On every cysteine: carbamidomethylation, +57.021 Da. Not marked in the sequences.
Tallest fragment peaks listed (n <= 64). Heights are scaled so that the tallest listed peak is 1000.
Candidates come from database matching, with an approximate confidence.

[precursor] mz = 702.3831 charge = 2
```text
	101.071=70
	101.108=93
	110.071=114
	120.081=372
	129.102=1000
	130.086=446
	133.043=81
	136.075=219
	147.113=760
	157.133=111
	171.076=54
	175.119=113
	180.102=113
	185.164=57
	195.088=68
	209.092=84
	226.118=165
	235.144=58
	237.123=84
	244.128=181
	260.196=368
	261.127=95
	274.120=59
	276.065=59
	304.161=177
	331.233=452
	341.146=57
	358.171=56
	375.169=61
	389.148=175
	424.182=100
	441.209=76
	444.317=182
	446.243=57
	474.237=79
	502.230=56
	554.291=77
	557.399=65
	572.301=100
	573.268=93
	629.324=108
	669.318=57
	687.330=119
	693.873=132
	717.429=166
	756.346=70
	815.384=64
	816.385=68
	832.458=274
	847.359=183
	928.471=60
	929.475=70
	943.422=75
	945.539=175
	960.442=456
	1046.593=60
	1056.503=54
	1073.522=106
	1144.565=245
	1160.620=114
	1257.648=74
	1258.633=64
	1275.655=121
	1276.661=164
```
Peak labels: 129.102 -> y1-H2O, 147.113 -> y1, 960.442 -> b8, 331.233 -> y3, 130.086 -> y1-NH3, 260.196 -> y2, 832.458 -> y7, 1144.565 -> b10, 847.359 -> b7, 444.317 -> y4, 244.128 -> b2, 389.148 -> int. IDC, 945.539 -> y8, 717.429 -> y6, 226.118 -> b2-H2O, 1276.661 -> y11 isotope, 693.873 -> parent-NH3^2, 1275.655 -> y11, 687.330 -> b6, 1160.620 -> y10, 629.324 -> b11^2, 1073.522 -> b9, 572.301 -> b5, 424.182 -> b7^2, 101.108 -> a1, 133.043 -> Imm-C(cam), 554.291 -> b5-H2O, 441.209 -> b4-H2O, 943.422 -> b8-NH3, 1257.648 -> b11, 557.399 -> y5, 1258.633 -> y11-NH3, 1046.593 -> y9, 274.120 -> int. CI, 276.065 -> int. DC, 669.318 -> b6-H2O, 341.146 -> b3-NH3, 502.230 -> int. IDCI, 358.171 -> b3, 1056.503 -> b9-NH3
Possible sequences:
1) KDNTIDCIIAIK (firm, 99%)
Mods: only the fixed ones | Chemical formula: C60H106N16O20S | Calculated mass: 1402.7490 Da | Matched intensity: 75% | Bonds covered: 11 of 11 | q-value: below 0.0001

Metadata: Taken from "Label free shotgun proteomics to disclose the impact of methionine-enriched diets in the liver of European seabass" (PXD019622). The sample originates from Dicentrarchus labrax. The sample: material: liver; time: 85 days of feeding. The peptides result from digestion with trypsin. The measurements were made on Q Exactive.